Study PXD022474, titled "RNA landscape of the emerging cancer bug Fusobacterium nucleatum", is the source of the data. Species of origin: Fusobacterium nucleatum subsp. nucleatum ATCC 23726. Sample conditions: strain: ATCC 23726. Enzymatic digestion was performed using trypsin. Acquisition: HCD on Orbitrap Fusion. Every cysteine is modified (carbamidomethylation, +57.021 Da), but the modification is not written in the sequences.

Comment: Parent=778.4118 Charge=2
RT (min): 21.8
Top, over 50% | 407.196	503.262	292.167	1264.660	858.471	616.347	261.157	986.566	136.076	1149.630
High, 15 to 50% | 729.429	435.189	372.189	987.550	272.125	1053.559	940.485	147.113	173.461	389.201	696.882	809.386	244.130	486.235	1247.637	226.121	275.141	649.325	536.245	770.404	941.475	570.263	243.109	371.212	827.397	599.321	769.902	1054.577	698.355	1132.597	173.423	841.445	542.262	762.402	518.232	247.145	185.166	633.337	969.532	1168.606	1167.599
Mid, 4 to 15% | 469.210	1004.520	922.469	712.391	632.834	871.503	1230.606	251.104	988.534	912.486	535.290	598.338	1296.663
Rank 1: YKDYKEILNQNK - high
Modified residues: none
Elemental formula: C70H110N18O22
Precursor mass error: +3.1 ppm
Matched intensity: 73%
Bond coverage: 11 of 11
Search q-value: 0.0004
Protein: Oxidoreductase, NAD-binding domain protein (wlbA, D5RFG6)
Species: Fusobacterium nucleatum
Residues the ladder does not order: none
Marked peaks:
407.20  b3
503.26  y4
292.17  b2
1264.66  y10
858.47  y7
616.35  y5
261.16  y2
986.57  y8
136.08  imm. Y
1149.63  y9
729.43  y6
372.19  y3-NH3
1053.56  b8
940.49  b7
147.11  y1
696.88  y11 2+
809.39  b6-H2O
244.13  y2-NH3
486.24  y4-NH3
1247.64  y10-NH3
275.14  b2-NH3
770.40  parent-NH3 2+ 13C
570.26  b4
243.11  internal-NQ
827.40  b6
599.32  y5-NH3
769.90  parent-NH3 2+
698.36  b5
1132.60  y9-NH3
841.45  y7-NH3
542.26  a4
633.34  y10 2+ 13C
969.53  y8-NH3
1168.61  b9 13C
1167.60  b9
922.47  b7-H2O
632.83  y10 2+
912.49  a7
535.29  internal-KDYK